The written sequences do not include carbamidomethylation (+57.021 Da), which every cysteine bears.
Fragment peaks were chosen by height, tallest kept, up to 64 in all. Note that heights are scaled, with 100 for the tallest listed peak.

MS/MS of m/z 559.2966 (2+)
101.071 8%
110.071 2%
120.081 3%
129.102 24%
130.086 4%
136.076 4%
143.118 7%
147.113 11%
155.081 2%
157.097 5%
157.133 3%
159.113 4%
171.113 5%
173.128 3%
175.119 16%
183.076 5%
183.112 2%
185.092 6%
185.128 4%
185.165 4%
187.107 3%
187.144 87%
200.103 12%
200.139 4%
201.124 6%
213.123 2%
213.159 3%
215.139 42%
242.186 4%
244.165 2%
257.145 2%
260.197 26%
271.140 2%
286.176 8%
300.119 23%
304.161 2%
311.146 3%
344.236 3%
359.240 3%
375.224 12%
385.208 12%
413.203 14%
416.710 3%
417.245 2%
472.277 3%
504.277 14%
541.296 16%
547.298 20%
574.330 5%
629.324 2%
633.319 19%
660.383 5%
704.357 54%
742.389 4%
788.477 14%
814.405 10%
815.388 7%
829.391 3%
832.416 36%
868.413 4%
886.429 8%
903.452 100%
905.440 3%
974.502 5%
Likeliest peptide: TLAQAESLER, 0.99
Calculated mass: 1116.5775 Da | Error: +1.0 ppm | Intensity explained: 61% | Bond coverage: 8 of 9 | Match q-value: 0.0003 | Precursor neutral mass: 1116.579 Da | Residues whose order the peaks leave open: T1-L2
Fragment annotation:
101.071  immonium Q
157.133  internal-LA-CO
173.128  internal-SL-CO
175.119  y_1
183.112  internal-SL-H2O
185.128  internal-LA
187.144  a_2
200.103  internal-AQ
201.124  internal-SL
215.139  b_2
271.140  internal-AQA
286.176  b_3
304.161  y_2
416.710  y_7^2+
417.245  y_3
504.277  y_4
633.319  y_5
704.357  y_6
814.405  y_7-H2O
815.388  y_7-NH3
832.416  y_7
886.429  y_8-NH3
903.452  y_8

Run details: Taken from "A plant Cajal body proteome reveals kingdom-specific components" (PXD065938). Origin (species): Nicotiana benthamiana. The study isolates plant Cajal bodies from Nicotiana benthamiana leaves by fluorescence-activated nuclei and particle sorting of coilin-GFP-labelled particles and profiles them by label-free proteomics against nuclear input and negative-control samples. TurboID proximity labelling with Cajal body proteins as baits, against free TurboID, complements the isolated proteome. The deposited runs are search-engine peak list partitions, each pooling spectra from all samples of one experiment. Experimental condition: material: leaf nuclear fractions and isolated Cajal bodies; extract: fluorescence-activated sorted nuclei and particles, crosslink reversed; method: label-free, Orbitrap Exploris 480, top20 HCD; pooled peak list. Digestion protease: trypsin. These are deconvoluted peaks, so an ion of higher charge, the precursor included, can appear at its 1+ m/z.